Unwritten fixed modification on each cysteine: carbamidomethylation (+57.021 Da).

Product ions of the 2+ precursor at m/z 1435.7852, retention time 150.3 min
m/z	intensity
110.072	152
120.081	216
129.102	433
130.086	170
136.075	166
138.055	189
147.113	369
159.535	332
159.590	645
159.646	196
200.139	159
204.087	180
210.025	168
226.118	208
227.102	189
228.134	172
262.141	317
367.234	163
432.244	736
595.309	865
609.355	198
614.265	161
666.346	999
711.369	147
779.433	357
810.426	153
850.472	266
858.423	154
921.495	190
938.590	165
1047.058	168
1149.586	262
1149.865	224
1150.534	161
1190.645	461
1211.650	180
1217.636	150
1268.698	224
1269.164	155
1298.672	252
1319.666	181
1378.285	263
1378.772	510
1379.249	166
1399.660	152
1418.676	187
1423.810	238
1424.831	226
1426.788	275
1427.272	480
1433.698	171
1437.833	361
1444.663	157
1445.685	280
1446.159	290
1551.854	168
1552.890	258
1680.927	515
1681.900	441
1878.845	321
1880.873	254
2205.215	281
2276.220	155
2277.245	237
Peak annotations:
| m/z | ion |
|---|---|
| 147.113 | y1 |
| 262.141 | y2 |
| 432.244 | y4 |
| 595.309 | y5 |
| 666.346 | y6 |
| 779.433 | y7 |
| 850.472 | y8 |
| 921.495 | y9 |
| 1190.645 | y12 |
| 1319.666 | y13 |
| 1378.285 | y27^2 |
| 1211.650 | b12 |
| 1437.833 | b14 |
| 1680.927 | b16 |
| 2205.215 | b22 |
| 2276.220 | b23 |
| 129.102 | y1-18 |
| 130.086 | y1-17 |
| 711.369 | b8-18 |
| 1426.788 | precursor-18^2 |
| 1427.272 | precursor-17^2 |
| 200.139 | internal-LN-28 |
| 227.102 | internal-EP |
| 228.134 | internal-LN |
| 136.075 | Y immonium |
Sequences that fit:
#1 DAGTITGLNVLRIINEPTAAAIAYGLDK | 90%
Mods: none
Calculated mass: 2869.5549 Da
Precursor error: +0.3 ppm
Intensity explained: 49%
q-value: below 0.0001
From protein: Heat shock-related 70 kDa protein 2 (HSPA2, P54652)
Species: Homo sapiens
Observed mass: 2869.556 Da
Order not fixed by the main ion series: A2-R12, P17-A19, G25-L26

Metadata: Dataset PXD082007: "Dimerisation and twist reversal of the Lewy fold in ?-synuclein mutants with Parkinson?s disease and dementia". Organism of origin: Homo sapiens. Experimental condition: material: brain; extract: sarkosyl-insoluble fraction; clinical group: Parkinson's disease; method: label-free LC-MS/MS, Q Exactive Plus. Cleavage enzyme: trypsin. Dissociation method: HCD.